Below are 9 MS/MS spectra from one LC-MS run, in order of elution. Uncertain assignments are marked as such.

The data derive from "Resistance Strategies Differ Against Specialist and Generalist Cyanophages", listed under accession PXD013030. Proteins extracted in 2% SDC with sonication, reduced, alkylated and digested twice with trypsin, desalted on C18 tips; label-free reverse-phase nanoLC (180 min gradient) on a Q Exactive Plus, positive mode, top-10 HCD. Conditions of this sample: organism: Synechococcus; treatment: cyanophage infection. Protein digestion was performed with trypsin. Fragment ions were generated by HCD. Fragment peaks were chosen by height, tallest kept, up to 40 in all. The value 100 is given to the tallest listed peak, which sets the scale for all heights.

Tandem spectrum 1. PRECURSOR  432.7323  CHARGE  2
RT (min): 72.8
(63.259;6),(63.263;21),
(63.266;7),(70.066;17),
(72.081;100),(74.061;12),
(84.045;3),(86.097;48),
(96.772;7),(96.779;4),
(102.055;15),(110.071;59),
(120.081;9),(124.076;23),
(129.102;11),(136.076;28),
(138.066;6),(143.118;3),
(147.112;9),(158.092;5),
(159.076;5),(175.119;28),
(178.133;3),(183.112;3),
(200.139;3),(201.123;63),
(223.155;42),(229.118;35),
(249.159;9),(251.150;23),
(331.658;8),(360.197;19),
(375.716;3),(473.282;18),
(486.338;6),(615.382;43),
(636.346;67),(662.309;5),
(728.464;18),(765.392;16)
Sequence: VEYINAR [0.98]
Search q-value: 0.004
Observed mass: 863.450 Da
Peaks accounted for:
  175.119 y(1)
  360.197 y(3)
  473.282 y(4)
  636.346 y(5)
  765.392 y(6)
  229.118 b(2)
  158.092 y(1)-17
  201.123 a(2)
  72.081 imm. V
  84.045 imm. E-18
  86.097 imm. L/I
  102.055 imm. E
  136.076 imm. Y

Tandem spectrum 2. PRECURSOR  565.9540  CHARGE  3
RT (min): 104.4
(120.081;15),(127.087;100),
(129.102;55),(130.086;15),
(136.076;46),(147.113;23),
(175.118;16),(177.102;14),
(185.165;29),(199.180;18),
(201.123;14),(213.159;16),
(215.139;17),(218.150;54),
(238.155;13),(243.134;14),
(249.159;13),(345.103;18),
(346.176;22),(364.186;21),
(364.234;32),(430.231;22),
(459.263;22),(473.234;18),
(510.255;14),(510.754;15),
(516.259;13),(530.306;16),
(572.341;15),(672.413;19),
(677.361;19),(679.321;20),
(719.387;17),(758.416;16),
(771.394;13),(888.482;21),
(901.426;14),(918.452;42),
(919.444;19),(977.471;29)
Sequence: [Carbamidomethyl]-AKPDIHPTWYPDAK [0.30]; else AKPDIH[Carbamidomethyl]PTWYPDAK [0.05]
These differ only in where the modification sits.
Observed mass: 1694.840 Da
Peaks accounted for (first sequence):
  147.113 y(1)
  218.150 y(2)
  430.231 y(4)
  977.471 y(8)
  719.387 b(6)
  129.102 y(1)-18
  130.086 y(1)-17
  201.123 y(2)-17
  120.081 b(2)-18^2
  136.076 imm. Y

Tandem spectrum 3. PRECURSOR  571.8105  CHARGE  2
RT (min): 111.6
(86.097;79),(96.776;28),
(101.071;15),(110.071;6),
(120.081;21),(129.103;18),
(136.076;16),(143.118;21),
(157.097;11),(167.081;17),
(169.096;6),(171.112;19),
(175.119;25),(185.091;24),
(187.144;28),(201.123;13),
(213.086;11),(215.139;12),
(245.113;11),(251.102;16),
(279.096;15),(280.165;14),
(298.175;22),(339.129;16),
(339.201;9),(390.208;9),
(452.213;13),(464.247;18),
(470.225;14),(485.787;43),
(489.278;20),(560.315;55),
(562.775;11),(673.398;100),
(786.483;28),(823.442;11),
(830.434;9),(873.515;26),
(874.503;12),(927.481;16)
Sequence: GDPSILAVNTR [0.65]; else GDPSIIAVNTR [0.30]
Leucine and isoleucine cannot be told apart here.
Observed mass: 1141.606 Da
Peaks accounted for (first sequence):
  175.119 y(1)
  390.208 y(3)
  489.278 y(4)
  560.315 y(5)
  673.398 y(6)
  786.483 y(7)
  873.515 y(8)
  485.787 y(9)^2
  470.225 b(5)
  339.129 b(4)-18
  452.213 b(5)-18
  143.118 int AV-28
  157.097 int PS-28
  167.081 int PS-18
  171.112 int AV
  185.091 int PS
  201.123 int SI
  213.086 int DP
  280.165 int PSI-18
  298.175 int PSI
  86.097 imm. L/I

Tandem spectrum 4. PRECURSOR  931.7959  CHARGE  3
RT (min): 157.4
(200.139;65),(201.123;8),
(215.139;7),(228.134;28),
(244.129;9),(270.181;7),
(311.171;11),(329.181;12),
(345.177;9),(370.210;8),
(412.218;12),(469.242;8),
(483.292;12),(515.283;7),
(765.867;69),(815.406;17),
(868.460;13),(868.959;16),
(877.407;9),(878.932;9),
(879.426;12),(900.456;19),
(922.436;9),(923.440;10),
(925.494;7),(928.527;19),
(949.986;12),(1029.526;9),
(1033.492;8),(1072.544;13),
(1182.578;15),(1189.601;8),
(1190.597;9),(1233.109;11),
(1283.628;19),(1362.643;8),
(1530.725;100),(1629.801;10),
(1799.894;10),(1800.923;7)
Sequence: [Carbamidomethyl]-GLTTGYESAVAIPSAGDAEDLTKENVK [0.35]
Observed mass: 2792.366 Da
Peaks accounted for:
  1072.544 y(21)^2
  1182.578 y(23)^2
  1233.109 y(24)^2
  1283.628 y(25)^2
  228.134 b(2)
  329.181 b(3)
  311.171 b(3)-18
  412.218 b(4)-18
  469.242 b(5)-18
  200.139 a(2)

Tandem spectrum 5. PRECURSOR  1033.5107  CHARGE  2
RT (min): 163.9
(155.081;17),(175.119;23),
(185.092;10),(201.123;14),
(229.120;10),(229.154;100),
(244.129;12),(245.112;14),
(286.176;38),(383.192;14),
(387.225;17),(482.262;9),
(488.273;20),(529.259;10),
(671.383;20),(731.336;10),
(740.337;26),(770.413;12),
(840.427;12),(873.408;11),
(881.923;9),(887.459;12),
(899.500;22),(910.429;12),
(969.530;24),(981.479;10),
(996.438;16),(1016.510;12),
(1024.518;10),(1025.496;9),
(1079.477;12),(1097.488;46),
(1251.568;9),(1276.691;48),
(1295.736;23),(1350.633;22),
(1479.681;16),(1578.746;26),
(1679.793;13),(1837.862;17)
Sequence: TPGHPETFETPGVEVTTGPL [0.90]
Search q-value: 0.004
Observed mass: 2065.007 Da
Peaks accounted for:
  229.154 y(2)
  286.176 y(3)
  387.225 y(4)
  488.273 y(5)
  969.530 y(10)
  996.438 b(9)
  1097.488 b(10)
  1251.568 b(12)
  1350.633 b(13)
  1479.681 b(14)
  740.337 b(14)^2
  1578.746 b(15)
  1679.793 b(16)
  1837.862 b(18)
  1079.477 b(10)-18
  731.336 b(14)-18^2
  881.923 b(17)-18^2
  910.429 b(18)-18^2
  1024.518 prec-18^2
  155.081 int PG
  201.123 int VT
  229.120 int VE
  383.192 int PGVE
  482.262 int PGVEV

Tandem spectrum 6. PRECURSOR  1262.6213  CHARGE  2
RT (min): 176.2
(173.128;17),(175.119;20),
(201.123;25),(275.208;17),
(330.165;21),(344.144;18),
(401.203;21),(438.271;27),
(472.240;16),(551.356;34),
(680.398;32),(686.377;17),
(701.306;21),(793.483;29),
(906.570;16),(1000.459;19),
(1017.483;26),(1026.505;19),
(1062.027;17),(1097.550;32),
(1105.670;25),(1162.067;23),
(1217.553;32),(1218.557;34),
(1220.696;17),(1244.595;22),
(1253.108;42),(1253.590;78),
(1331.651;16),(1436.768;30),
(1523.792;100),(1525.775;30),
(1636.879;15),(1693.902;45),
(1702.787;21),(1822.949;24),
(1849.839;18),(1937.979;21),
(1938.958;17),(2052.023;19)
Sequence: SIDAANEEGISSEDQALLELYKK at M+1 [0.90]
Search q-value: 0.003
Observed mass: 2523.228 Da (M+1 peak)
Peaks accounted for:
  275.208 y(2)
  438.271 y(3)
  551.356 y(4)
  680.398 y(5)
  793.483 y(6)
  906.570 y(7)
  1105.670 y(9)
  1220.696 y(10)
  1436.768 y(12)
  1523.792 y(13)
  1636.879 y(14)
  1693.902 y(15)
  1822.949 y(16)
  1162.067 y(21)^2
  201.123 b(2)
  701.306 b(7)
  1000.459 b(10)
  173.128 a(2)
  1253.108 prec-18^2

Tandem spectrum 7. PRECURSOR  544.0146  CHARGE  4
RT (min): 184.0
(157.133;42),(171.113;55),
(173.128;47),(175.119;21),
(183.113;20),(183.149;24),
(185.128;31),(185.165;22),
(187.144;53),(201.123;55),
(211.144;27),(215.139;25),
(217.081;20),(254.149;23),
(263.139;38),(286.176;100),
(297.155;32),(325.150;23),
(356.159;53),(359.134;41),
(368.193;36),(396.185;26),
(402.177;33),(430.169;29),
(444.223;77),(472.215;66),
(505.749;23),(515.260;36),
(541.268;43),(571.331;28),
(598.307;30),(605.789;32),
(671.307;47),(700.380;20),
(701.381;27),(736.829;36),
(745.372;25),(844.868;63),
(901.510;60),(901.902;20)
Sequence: AVVTLSEMMEAGAHFGHQTR at M+1 [0.85]
Observed mass: 2172.029 Da (M+1 peak)
Peaks accounted for:
  175.119 y(1)
  598.307 y(5)
  745.372 y(6)
  505.749 y(9)^2
  541.268 y(10)^2
  605.789 y(11)^2
  671.307 y(12)^2
  736.829 y(13)^2
  844.868 y(15)^2
  171.113 b(2)
  700.380 b(7)
  701.381 b(7) iso1

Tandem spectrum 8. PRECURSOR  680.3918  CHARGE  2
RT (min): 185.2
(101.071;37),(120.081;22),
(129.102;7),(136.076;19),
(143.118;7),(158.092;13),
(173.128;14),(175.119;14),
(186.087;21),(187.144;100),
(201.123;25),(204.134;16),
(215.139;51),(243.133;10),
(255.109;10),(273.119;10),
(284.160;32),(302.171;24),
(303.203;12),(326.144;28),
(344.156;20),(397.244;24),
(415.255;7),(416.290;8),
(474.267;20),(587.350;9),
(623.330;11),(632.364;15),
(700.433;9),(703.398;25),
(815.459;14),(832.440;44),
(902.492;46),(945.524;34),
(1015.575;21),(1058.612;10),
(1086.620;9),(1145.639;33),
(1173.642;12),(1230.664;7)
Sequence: not identified
Observed mass: 1358.769 Da

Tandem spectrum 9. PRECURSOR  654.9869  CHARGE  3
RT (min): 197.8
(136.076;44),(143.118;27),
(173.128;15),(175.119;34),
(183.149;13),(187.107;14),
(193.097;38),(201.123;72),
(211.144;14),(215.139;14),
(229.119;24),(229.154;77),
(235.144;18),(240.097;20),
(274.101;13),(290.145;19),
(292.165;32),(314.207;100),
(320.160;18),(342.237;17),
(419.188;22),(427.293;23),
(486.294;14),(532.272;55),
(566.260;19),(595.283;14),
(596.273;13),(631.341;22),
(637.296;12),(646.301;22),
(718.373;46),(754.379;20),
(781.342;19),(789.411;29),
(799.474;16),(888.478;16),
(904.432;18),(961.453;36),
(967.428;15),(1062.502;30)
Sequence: [Carbamidomethyl]-YVTYAVFTGDASILDDR [0.60]
Observed mass: 1961.939 Da
Peaks accounted for:
  175.119 y(1)
  290.145 y(2)
  631.341 y(5)
  718.373 y(6)
  789.411 y(7)
  904.432 y(8)
  961.453 y(9)
  1062.502 y(10)
  320.160 b(2)
  754.379 b(6)
  566.260 b(4)-18
  637.296 b(5)-18
  193.097 a(1)
  292.165 a(2)
  173.128 int VT-28
  201.123 int VT
  229.119 int LD
  274.101 int TGD
  314.207 int SIL
  136.076 imm. Y